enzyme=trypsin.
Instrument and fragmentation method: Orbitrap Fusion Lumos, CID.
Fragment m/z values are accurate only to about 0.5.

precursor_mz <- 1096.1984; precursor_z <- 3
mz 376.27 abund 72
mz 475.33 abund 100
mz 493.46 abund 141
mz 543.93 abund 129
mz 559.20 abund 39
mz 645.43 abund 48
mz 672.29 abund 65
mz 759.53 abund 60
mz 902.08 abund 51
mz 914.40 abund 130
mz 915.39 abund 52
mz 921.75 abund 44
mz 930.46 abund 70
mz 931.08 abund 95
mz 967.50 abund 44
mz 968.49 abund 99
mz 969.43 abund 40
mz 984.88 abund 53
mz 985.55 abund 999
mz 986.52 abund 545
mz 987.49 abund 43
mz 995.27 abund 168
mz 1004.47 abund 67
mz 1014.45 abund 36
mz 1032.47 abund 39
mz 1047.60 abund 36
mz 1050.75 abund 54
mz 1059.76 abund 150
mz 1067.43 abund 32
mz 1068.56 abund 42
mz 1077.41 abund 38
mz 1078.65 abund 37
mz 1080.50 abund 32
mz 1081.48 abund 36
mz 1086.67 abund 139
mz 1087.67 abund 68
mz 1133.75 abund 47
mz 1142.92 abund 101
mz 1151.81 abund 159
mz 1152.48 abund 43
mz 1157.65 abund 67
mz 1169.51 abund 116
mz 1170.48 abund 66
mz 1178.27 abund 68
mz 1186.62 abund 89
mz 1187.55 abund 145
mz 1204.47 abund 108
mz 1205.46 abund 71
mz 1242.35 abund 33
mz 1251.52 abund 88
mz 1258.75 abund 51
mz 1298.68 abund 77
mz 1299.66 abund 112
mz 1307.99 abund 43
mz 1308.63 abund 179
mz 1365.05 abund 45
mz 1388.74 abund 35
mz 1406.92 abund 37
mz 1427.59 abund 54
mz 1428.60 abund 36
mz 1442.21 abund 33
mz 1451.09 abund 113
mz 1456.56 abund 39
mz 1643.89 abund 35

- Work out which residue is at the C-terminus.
  Lysine (K).

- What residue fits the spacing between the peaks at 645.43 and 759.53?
  Here the gap is 114.10, a match for asparagine (N) with its residue mass of 114.04.

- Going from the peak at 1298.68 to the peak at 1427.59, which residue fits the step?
  The two peaks differ by 128.91; this matches glutamate (E), residue mass 129.04.

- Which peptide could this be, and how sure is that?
  [+42.0106]-SEQGDLNQAIAEEGGTEQETATPENGIVK[+229.1629], 99%

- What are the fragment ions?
  376.27,y1
475.33,y2
493.46,y7 2+ or b9 2+
543.93,y8 2+
559.20,b5
645.43,y4
672.29,b6
759.53,y5
902.08,y15 2+
914.40,b8
915.39,b8 isotope
930.46,y16 2+
968.49,b9-NH3 or y7-NH3
985.55,y7
986.52,y7 isotope
995.27,y17 2+
1059.76,y18 2+
1068.56,y8-H2O
1080.50,b10-H2O
1081.48,b10-NH3
1086.67,y8
1087.67,y8 isotope
1151.81,y20 2+ or b22 2+
1152.48,b11-NH3
1157.65,y9
1169.51,b11
1170.48,b11 isotope
1187.55,y21 2+
1251.52,y22 2+
1258.75,y10
1298.68,b12
1308.63,y23 2+
1427.59,b13
1428.60,b13 isotope
1451.09,y26 2+